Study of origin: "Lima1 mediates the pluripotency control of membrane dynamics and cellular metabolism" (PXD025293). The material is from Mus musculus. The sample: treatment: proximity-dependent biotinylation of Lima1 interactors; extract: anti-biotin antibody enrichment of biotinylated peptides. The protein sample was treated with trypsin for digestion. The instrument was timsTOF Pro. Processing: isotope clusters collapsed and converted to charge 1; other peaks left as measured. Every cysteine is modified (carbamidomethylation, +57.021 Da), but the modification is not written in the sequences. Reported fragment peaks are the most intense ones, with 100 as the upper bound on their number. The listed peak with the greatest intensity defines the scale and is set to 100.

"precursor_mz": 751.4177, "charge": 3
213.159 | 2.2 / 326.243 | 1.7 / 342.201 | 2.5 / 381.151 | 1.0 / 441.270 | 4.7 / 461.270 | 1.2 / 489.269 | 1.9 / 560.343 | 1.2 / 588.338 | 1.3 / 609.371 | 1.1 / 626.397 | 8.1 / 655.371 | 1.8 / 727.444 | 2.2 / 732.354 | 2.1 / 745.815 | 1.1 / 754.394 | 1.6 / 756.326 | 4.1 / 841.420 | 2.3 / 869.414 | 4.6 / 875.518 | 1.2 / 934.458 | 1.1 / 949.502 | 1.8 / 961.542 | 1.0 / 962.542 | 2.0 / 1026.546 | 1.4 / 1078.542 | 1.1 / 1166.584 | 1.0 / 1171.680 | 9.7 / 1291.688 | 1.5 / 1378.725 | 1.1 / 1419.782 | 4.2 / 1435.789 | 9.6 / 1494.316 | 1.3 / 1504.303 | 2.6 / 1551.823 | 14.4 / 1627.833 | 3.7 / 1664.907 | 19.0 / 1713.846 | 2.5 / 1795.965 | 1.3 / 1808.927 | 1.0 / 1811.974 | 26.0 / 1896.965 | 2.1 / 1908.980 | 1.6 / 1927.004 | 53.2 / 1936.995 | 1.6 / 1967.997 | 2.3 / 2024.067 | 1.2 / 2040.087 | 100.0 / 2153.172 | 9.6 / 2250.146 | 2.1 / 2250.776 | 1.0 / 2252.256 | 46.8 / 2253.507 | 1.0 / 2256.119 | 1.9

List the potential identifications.
VLLDFLDQHPISFTPLIQR
Probability correct: 99%
Next best: none

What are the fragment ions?
213.159 (b2); 326.243 (b3); 342.201 (int LLD); 381.151 (int DQH); 441.270 (b4); 489.269 (int LLDF); 560.343 (a5); 588.338 (b5); 609.371 (y5-NH3); 626.397 (y5); 727.444 (y6); 754.394 (b13-H2O^2); 961.542 (y8); 1171.680 (y10); 1378.725 (b12); 1419.782 (y12-NH3); 1551.823 (y13); 1664.907 (y14); 1811.974 (y15); 1908.980 (y16-H2O); 1927.004 (y16); 2040.087 (y17); 2153.172 (y18)

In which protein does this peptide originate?
Importin-11 (Ipo11, Q8K2V6), residues 276 to 294.

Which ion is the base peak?
m/z 2040.087 is assigned as y17, that is, the last 17 residues (LDFLDQHPISFTPLIQR), charge 1+.

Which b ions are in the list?
b2, b3, b4, b5 and b12.